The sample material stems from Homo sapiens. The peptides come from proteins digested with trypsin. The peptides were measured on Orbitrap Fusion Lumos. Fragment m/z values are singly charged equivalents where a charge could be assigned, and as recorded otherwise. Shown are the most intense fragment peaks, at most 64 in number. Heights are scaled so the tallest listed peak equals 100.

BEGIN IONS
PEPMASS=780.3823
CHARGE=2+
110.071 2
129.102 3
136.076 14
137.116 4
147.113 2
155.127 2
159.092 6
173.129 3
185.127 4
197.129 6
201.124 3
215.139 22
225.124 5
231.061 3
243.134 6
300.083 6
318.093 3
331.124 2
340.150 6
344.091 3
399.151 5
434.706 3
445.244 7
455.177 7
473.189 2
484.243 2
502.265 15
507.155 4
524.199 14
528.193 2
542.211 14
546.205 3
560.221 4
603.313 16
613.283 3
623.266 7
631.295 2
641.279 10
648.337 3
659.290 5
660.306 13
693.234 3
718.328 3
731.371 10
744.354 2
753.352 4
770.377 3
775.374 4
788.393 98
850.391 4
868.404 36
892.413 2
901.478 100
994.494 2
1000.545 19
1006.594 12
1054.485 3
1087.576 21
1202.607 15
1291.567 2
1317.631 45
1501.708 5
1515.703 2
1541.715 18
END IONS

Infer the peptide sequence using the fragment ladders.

Taking the precursor at m/z 780.3823 with its charge of 2+, we get a neutral mass of 1558.750 Da.

For the y series, read from the C-terminus and start from water plus a proton (19.018):
y1 185.127: +166.109 = R(+10.01)
y3 445.244: +260.117 = possibly L/I + M(+15.99), or P + Y
y4 502.265: +57.021 = G
y5 603.313: +101.048 = T
y6 731.371: +128.058 = Q
y7 788.393: +57.022 = G
y8 901.478: +113.085 = L/I
y9 1000.545: +99.067 = V
y10 1087.576: +87.031 = S
y11 1202.607: +115.031 = D
y12 1317.631: +115.024 = D
Mass difference, last y ion to MH+: 242.13 = possibly E + L/I, or K + N

b-ion ladder, read starting at the N-terminus, from a single proton (1.007):
b2 243.134: +242.127 = possibly E + L/I, or K + N
b4 473.189: +230.055 = perhaps D + D
b5 560.221: +87.032 = S
b6 659.290: +99.069 = V

Combined: <gap 242.127>DDSVLGQTG<gap 260.117>R(+10.01). These steps give only the mass of each gap. L stands for leucine or isoleucine, which have the same mass.

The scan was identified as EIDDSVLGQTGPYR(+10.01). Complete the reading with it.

242.127: EI, 242.127 by calculation
260.117: PY, 260.116 by calculation
The whole peptide comes to 1558.750 Da, against 1558.750 measured.

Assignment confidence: 99%
Assignments: 185.13 [y1]; 445.24 [y3]; 502.27 [y4]; 603.31 [y5]; 731.37 [y6]; 788.39 [y7]; 901.48 [y8]; 1000.55 [y9]; 1087.58 [y10]; 1202.61 [y11]; 1317.63 [y12]; 243.13 [b2]; 473.19 [b4]; 560.22 [b5]; 659.29 [b6]; 770.38 [y7-H2O]; 225.12 [b2-H2O]; 340.15 [b3-H2O]; 455.18 [b4-H2O]; 542.21 [b5-H2O]; 641.28 [b6-H2O]; 215.14 [a2]; 631.30 [a6]; 231.06 [DD internal]; 300.08 [DDS-H2O internal]; 318.09 [DDS internal]; 136.08 [Imm-Y]